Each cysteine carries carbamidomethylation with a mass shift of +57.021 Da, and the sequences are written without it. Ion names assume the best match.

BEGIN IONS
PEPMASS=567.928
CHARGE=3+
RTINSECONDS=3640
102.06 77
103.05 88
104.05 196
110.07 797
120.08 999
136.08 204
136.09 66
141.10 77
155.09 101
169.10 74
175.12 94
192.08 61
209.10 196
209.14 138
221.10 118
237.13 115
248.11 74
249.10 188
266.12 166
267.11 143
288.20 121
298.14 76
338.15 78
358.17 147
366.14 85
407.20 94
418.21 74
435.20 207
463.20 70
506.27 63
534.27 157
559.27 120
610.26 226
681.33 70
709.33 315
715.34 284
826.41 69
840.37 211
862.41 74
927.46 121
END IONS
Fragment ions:
418.21,y3
715.34,y6
358.17,y6++
862.41,y7
266.12,b2
610.26,b5
709.33,b6
840.37,b7
248.11,b2-H2O
249.10,b2-NH3
463.20,b4-H2O
681.33,a6
141.10,internal PA-CO
169.10,internal PA
209.14,internal HV-CO
237.13,internal HV
267.11,internal EH
298.14,internal PAE
338.15,internal AEH
435.20,internal PAEH
534.27,internal PAEHV
102.06,Imm-E
104.05,Imm-M
110.07,Imm-H
120.08,Imm-F
136.08,Imm-Y
Candidates:
1. HQNTEVMFPAEHVY (probable, 90%)
Molecular formula: C76H108N20O23S; Theoretical neutral mass: 1700.7617 Da; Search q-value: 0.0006; Protein: Elongation factor Tu, mitochondrial (Bma-tufm-1, A0A4E9F3W6); Taxon: Brugia malayi; Measured neutral mass: 1700.762 Da; Peptide ends: one end was not made by the enzyme

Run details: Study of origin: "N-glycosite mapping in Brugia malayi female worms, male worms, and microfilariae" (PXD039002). Sample: Brugia malayi. The digestion used trypsin. Run on Q Exactive, fragmented with HCD.